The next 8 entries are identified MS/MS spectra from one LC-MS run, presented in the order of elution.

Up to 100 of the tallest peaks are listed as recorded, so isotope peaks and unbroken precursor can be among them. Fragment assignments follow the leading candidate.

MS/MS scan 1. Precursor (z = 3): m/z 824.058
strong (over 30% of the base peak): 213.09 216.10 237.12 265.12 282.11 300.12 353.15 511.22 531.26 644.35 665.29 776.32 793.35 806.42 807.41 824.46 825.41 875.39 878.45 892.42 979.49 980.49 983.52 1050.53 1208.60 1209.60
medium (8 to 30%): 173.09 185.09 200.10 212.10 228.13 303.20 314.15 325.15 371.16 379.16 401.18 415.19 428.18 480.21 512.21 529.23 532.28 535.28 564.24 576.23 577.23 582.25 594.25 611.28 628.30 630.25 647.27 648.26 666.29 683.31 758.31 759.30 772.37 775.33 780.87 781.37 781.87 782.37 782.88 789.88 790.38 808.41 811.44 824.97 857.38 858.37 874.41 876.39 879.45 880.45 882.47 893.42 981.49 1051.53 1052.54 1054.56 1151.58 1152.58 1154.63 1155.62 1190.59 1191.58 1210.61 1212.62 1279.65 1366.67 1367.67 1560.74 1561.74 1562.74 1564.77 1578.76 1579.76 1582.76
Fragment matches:
303.20 y3 +GVK
531.26 y4 +C[+125.0477]
644.35 y5 +L
807.41 y6 +Y
878.45 y7 +A
979.49 y8 +T
1050.53 y9 +A
1151.58 y10 +T
1208.60 y11 +G
1279.65 y12 +A
1366.67 y13 +S
1578.76 y15 +PD
789.88 y15 2+
790.38 y22 3+
265.12 b2 +TY
379.16 b3 +N
480.21 b4 +T
594.25 b5 +N
665.29 b6 +A
793.35 b7 +Q
892.42 b8 +V
1190.59 y11-H2O
1560.74 y15-H2O
780.87 y15-H2O 2+
781.37 y15-NH3 2+
577.23 b5-NH3
647.27 b6-H2O
648.26 b6-NH3
775.33 b7-H2O
776.32 b7-NH3
874.41 b8-H2O
875.39 b8-NH3
237.12 a2
173.09 internal-TA
185.09 internal-PD-CO
200.10 internal-AQ
213.09 internal-PD
216.10 internal-NT
228.13 internal-QV
282.11 internal-PDS-H2O
300.12 internal-PDS
314.15 internal-NAQ
371.16 internal-PDSA
401.18 internal-NTNA
415.19 internal-TNAQ
428.18 internal-PDSAG
529.23 internal-PDSAGT
666.29 b6 M+1
781.87 y15-NH3 2+ M+1
782.37 y15-NH3 2+ M+2
808.41 y6 M+1
876.39 b8-NH3 M+1
879.45 y7 M+1
880.45 y7 M+2
893.42 b8 M+1
980.49 y8 M+1
981.49 y8 M+2
1051.53 y9 M+1
1052.54 y9 M+2
1152.58 y10 M+1
1191.58 y11-H2O M+1
1209.60 y11 M+1
1210.61 y11 M+2
1367.67 y13 M+1
1561.74 y15-H2O M+1
1562.74 y15-H2O M+2
1579.76 y15 M+1
Possible identities:
  TYNTNAQVPDSAGTATAYLC[+125.0477]GVK (confidence 90%)
Taxon: Homo sapiens | Precursor neutral mass: 2469.152 Da

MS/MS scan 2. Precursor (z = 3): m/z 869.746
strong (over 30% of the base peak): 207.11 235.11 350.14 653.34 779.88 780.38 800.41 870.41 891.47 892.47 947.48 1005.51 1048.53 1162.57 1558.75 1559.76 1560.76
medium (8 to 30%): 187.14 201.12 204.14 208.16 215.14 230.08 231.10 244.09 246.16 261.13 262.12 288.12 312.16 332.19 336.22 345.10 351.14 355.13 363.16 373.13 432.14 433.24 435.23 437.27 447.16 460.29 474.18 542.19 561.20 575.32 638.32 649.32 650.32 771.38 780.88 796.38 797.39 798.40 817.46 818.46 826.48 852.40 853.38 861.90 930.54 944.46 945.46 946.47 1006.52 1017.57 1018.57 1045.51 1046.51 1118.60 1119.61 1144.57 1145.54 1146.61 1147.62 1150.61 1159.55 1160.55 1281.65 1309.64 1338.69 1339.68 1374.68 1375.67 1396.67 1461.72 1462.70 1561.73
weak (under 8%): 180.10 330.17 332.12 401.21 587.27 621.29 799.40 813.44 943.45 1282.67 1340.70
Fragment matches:
246.16 y2 +AR
460.29 y4 +TI
575.32 y5 +D
817.46 y6 +K[+114.0429]
930.54 y7 +L
1017.57 y8 +S
1146.61 y9 +E
1374.68 y10 +C[+125.0477]
1461.72 y11 +S
1558.75 y12 +P
779.88 y12 2+
235.11 b2 +YA
350.14 b3 +D
332.12 b3-H2O
207.11 a2
312.16 internal-DLT-H2O
330.17 internal-DLT
355.13 internal-EDQ-H2O
373.13 internal-EDQ
542.19 internal-PSC[+125.0477]E
351.14 b3 M+1
780.38 y12 2+ M+1
780.88 y12 2+ M+2
818.46 y6 M+1
1018.57 y8 M+1
1559.76 y12 M+1
1560.76 y12 M+2
Possible identities:
  YADLTEDQLPSC[+125.0477]ESLK[+114.0429]DTIAR (confidence 90%)
Taxon: Homo sapiens | Precursor neutral mass: 2606.216 Da
Probably co-isolated: TGELGYLNPGVFTQSR/2 at m/z 869.94, with b3 288.12, b4 401.21, b6 621.29, y5 638.32, y8 891.47, y9 1005.51, y10 1118.60, y12 1338.69

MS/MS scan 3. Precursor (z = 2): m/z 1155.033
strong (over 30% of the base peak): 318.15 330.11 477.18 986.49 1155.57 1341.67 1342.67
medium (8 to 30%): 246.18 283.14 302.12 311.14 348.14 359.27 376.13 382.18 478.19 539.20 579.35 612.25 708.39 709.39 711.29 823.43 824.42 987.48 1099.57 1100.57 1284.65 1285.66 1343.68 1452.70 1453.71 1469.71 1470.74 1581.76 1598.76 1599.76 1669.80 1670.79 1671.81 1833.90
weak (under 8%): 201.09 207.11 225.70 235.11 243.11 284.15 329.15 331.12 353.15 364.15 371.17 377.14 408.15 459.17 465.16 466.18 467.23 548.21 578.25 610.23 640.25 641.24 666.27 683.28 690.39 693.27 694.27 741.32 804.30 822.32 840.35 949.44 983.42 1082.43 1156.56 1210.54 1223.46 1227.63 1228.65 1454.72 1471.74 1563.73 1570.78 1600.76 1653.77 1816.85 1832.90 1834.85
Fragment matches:
246.18 y2 +VK
359.27 y3 +L
579.35 y5 +GY
708.39 y6 +E
823.43 y7 +D
986.49 y8 +Y
1099.57 y9 +I
1227.63 y10 +Q
1284.65 y11 +G
1341.67 y12 +G
1469.71 y13 +Q
1598.76 y14 +E
1669.80 y15 +A
1832.90 y16 +Y
330.11 b2 +TC[+125.0477]
477.18 b3 +F
640.25 b4 +Y
711.29 b5 +A
1082.43 b9
690.39 y6-H2O
1452.70 y13-NH3
1581.76 y14-NH3
459.17 b3-H2O
693.27 b5-H2O
822.32 b6-H2O
302.12 a2
612.25 a4
201.09 internal-AE
207.11 internal-YA-CO
235.11 internal-YA
243.11 internal-QGG
283.14 internal-FY-CO
311.14 internal-FY
329.15 internal-AEQ
364.15 internal-YAE
371.17 internal-QGGQ
382.18 internal-FYA
465.16 internal-YDEG
539.20 internal-C[+125.0477]FY
284.15 internal-FY-CO M+1
331.12 b2 M+1
478.19 b3 M+1
709.39 y6 M+1
824.42 y7 M+1
987.48 y8 M+1
1100.57 y9 M+1
1285.66 y11 M+1
1342.67 y12 M+1
1343.68 y12 M+2
1453.71 y13-NH3 M+1
1454.72 y13-NH3 M+2
1599.76 y14 M+1
1600.76 y14 M+2
Possible identities:
  TC[+125.0477]FYAEQGGQIYDEGYLVK (confidence 90%)
Taxon: Homo sapiens | Precursor neutral mass: 2308.051 Da

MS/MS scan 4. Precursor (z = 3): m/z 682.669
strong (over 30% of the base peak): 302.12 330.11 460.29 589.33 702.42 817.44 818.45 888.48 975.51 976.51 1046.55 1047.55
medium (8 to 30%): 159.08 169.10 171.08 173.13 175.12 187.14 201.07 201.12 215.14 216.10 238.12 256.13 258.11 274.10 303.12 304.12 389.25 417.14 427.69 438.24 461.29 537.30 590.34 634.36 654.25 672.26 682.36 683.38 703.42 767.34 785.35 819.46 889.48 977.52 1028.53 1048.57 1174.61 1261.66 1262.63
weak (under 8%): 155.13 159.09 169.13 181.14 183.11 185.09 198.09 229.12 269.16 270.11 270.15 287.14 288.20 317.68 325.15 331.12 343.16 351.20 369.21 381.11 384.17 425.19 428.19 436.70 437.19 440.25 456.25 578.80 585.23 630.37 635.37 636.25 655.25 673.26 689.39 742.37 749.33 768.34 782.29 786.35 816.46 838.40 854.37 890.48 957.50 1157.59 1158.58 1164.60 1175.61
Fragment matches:
175.12 y1 +R
288.20 y2 +L
389.25 y3 +T
460.29 y4 +A
589.33 y5 +E
702.42 y6 +L
817.44 y7 +D
888.48 y8 +A
975.51 y9 +S
1046.55 y10 +A
1174.61 y11 +Q
330.11 b2 +TC[+125.0477]
417.14 b3 +S
585.23 b5 +PA
672.26 b6 +S
785.35 b7 +L
957.50 y9-H2O
1028.53 y10-H2O
1157.59 y11-NH3
578.80 y11-H2O 2+
654.25 b6-H2O
767.34 b7-H2O
854.37 b8-H2O
302.12 a2
159.08 internal-AS
169.10 internal-PA
173.13 internal-SL-CO
183.11 internal-SL-H2O
185.09 internal-SP
187.14 internal-TL-CO
198.09 internal-SQ-H2O
201.12 internal-SL
215.14 internal-TL
216.10 internal-SQ
229.12 internal-DL
238.12 internal-SPA-H2O
256.13 internal-SPA
274.10 internal-SAD
287.14 internal-SQA
343.16 internal-SPAS
369.21 internal-PASL
456.25 internal-PASLS
303.12 a2 M+1
331.12 b2 M+1
461.29 y4 M+1
590.34 y5 M+1
673.26 b6 M+1
703.42 y6 M+1
768.34 b7-H2O M+1
786.35 b7 M+1
818.45 y7 M+1
889.48 y8 M+1
890.48 y8 M+2
976.51 y9 M+1
977.52 y9 M+2
1047.55 y10 M+1
1158.58 y11-NH3 M+1
1175.61 y11 M+1
Possible identities:
  TC[+125.0477]SPASLSQASADLEATLR (confidence 90%)
Taxon: Homo sapiens | Precursor neutral mass: 2044.985 Da

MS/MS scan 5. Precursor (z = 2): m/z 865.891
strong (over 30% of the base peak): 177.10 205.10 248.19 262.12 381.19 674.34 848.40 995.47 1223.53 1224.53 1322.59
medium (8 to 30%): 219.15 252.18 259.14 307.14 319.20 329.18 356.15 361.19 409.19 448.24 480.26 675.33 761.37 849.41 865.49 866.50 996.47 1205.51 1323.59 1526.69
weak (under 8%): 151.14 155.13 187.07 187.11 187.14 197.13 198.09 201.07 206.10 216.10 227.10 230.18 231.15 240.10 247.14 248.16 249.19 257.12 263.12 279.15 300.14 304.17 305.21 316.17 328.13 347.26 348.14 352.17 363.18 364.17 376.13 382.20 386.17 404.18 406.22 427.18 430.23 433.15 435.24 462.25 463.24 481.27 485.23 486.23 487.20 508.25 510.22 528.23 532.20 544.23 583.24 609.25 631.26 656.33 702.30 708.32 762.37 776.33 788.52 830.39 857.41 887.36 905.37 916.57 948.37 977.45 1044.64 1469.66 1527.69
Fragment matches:
248.16 y2 +TK
319.20 y3 +A
448.24 y4 +E
674.34 y6 +PE
761.37 y7 +S
381.19 y7 2+
848.40 y8 +S
995.47 y9 +F
1223.53 y10 +C[+125.0477]
1322.59 y11 +V
1469.66 y12 +F
1526.69 y13 +G
205.10 b2 +GF
262.12 b3 +G
409.19 b4 +F
508.25 b5 +V
430.23 y4-H2O
656.33 y6-H2O
830.39 y8-H2O
1205.51 y10-H2O
177.10 a2
480.26 a5
219.15 internal-FV-CO
227.10 internal-PE
247.14 internal-FV
300.14 internal-VC[+125.0477]-CO
304.17 internal-GFV
328.13 internal-VC[+125.0477]
348.14 internal-C[+125.0477]F-CO
352.17 internal-FGF
356.15 internal-PEE
376.13 internal-C[+125.0477]F
427.18 internal-PEEA
528.23 internal-PEEAT
206.10 b2 M+1
263.12 b3 M+1
481.27 a5 M+1
762.37 y7 M+1
849.41 y8 M+1
996.47 y9 M+1
1224.53 y10 M+1
1323.59 y11 M+1
1527.69 y13 M+1
Possible identities:
  GFGFVC[+125.0477]FSSPEEATK (confidence 90%)
Precursor neutral mass: 1729.767 Da

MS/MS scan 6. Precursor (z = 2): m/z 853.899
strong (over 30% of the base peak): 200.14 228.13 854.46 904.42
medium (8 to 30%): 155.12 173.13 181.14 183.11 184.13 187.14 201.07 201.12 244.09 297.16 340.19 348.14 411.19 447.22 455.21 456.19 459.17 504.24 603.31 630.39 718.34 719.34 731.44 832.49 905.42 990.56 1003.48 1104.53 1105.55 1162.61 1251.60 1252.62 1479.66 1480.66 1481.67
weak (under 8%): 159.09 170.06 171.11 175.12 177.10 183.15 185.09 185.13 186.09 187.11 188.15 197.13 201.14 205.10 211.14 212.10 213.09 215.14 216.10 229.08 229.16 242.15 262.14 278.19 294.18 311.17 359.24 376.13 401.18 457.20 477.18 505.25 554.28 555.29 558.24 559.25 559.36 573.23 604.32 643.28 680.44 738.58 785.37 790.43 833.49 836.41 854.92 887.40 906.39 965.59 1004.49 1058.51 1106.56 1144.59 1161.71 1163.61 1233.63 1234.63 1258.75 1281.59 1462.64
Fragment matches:
262.14 y2 +DK
447.22 y4 +GQ
504.24 y5 +G
603.31 y6 +V
718.34 y7 +D
904.42 y8 +W
1003.48 y9 +V
1104.53 y10 +T
1251.60 y11 +F
1479.66 y12 +C[+125.0477]
228.13 b2 +NI
456.19 b3 +C[+125.0477]
887.40 y8-NH3
1462.64 y12-NH3
200.14 a2
401.18 internal-VWD
459.17 internal-C[+125.0477]FT-H2O
477.18 internal-C[+125.0477]FT
159.09 immonium W
201.14 a2 M+1
505.25 y5 M+1
604.32 y6 M+1
719.34 y7 M+1
905.42 y8 M+1
1480.66 y12 M+1
1481.67 y12 M+2
Possible identities:
  NIC[+125.0477]FTVWDVGGQDK (confidence 90%)
Taxon: Homo sapiens | Precursor neutral mass: 1705.783 Da

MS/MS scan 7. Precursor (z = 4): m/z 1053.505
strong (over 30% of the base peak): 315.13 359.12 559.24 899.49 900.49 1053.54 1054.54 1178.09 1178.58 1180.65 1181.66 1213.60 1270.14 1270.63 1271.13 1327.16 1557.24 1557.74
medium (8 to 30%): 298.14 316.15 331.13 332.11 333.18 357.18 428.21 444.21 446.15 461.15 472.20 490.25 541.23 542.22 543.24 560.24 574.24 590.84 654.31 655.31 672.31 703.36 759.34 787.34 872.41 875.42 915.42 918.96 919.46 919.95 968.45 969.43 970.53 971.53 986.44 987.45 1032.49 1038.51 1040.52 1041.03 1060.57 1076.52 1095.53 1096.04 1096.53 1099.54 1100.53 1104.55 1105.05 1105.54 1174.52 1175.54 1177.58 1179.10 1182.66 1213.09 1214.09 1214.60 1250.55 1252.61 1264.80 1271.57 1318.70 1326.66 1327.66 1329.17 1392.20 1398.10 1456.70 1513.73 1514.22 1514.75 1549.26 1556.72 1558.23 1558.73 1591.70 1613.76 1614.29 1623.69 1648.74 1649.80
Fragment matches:
490.25 y4
899.49 y8
970.53 y9 +A
1180.65 y11 +PL
590.84 y11 2+
875.42 y15 2+
918.96 y16 2+ +S
1177.58 y19 2+ +FQK[+114.0429]
1213.09 y20 2+ +A
1270.14 y21 2+ +N
1326.66 y22 2+ +L
1556.72 y26 2+
316.15 b3 +LSD
444.21 b4 +Q
559.24 b5 +D
672.31 b6 +L
787.34 b7 +D
915.42 b8 +Q
986.44 b9 +A
1099.54 b10 +L
1095.53 y18-NH3 2+
298.14 b3-H2O
541.23 b5-H2O
542.22 b5-NH3
654.31 b6-H2O
968.45 b9-H2O
969.43 b9-NH3
315.13 internal-DQA
331.13 internal-SDQ
332.11 internal-SDE
357.18 internal-QDL
359.12 internal-DQD
428.21 internal-LDQA
446.15 internal-SDQD
461.15 internal-SDEE
472.20 internal-DQDL
560.24 b5 M+1
655.31 b6-H2O M+1
900.49 y8 M+1
919.46 y16 2+ M+1
971.53 y9 M+1
1096.04 y18-NH3 2+ M+1
1096.53 y18-NH3 2+ M+2
1100.53 b10 M+1
1178.09 y19 2+ M+1
1178.58 y19 2+ M+2
1179.10 y19 2+ M+3
1181.66 y11 M+1
1182.66 y11 M+2
1213.60 y20 2+ M+1
1214.09 y20 2+ M+2
1214.60 y20 2+ M+3
1327.16 y22 2+ M+1
1327.66 y22 2+ M+2
Possible identities:
  LSDQDLDQALSDEELNAFQK[+114.0429]SC[+125.0477]FGHPLAPQALEDVK (confidence 90%)
Taxon: Homo sapiens | Precursor neutral mass: 4209.991 Da

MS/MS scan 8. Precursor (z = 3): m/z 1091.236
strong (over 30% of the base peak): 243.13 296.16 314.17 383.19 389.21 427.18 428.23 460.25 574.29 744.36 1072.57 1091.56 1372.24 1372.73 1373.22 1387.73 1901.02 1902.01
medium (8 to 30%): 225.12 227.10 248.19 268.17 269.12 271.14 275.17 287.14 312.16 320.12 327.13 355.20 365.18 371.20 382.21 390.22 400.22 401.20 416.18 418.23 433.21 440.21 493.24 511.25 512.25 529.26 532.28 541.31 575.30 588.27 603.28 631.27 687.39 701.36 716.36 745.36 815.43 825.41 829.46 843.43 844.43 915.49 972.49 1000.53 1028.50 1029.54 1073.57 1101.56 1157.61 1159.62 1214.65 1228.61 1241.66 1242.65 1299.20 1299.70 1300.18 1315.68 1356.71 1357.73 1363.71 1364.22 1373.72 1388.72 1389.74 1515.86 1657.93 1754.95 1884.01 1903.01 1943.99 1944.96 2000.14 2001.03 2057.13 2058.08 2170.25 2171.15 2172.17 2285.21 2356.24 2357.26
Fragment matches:
389.21 y2 +K[+114.0429]Q
460.25 y3 +A
574.29 y4 +N
687.39 y5 +I
915.49 y7 +DI
1387.73 y11
1901.02 y17
1000.53 y18 2+ +V
1372.24 y25 2+
243.13 b2 +EL
314.17 b3 +A
401.20 b4 +S
529.26 b5 +Q
1884.01 y17-NH3
1363.71 y25-NH3 2+
225.12 b2-H2O
296.16 b3-H2O
383.19 b4-H2O
511.25 b5-H2O
269.12 internal-ASQ-H2O
287.14 internal-ASQ
312.16 internal-PDV
320.12 internal-DGF
355.20 internal-KPE
400.22 internal-LASQ
427.18 internal-PDVD
428.23 internal-NAK[+114.0429]
433.21 internal-DGFL
440.21 internal-QPDV
541.31 internal-INAK[+114.0429]
588.27 internal-PEFVD
701.36 internal-PEFVDI
390.22 y2 M+1
575.30 y4 M+1
1364.22 y25-NH3 2+ M+1
1372.73 y25 2+ M+1
1373.22 y25 2+ M+2
1373.72 y25 2+ M+3
1902.01 y17 M+1
1903.01 y17 M+2
Possible identities:
  ELASQPDVDGFLVGGASLKPEFVDIINAK[+114.0429]Q (confidence 90%)
Mods: a diglycine remnant of ubiquitin on K29 | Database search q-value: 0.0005 | Taxon: Homo sapiens | Precursor neutral mass: 3270.686 Da

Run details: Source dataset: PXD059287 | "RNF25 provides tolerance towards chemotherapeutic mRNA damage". Taxonomy: Homo sapiens. Sample details: strain: HAP1; material: cells; dose: 5 µM; time: 4 hours; extract: diGly (ubiquitin remnant) peptide enrichment. Digestion protease: trypsin. Recorded with HCD fragmentation (instrument: Q Exactive Plus).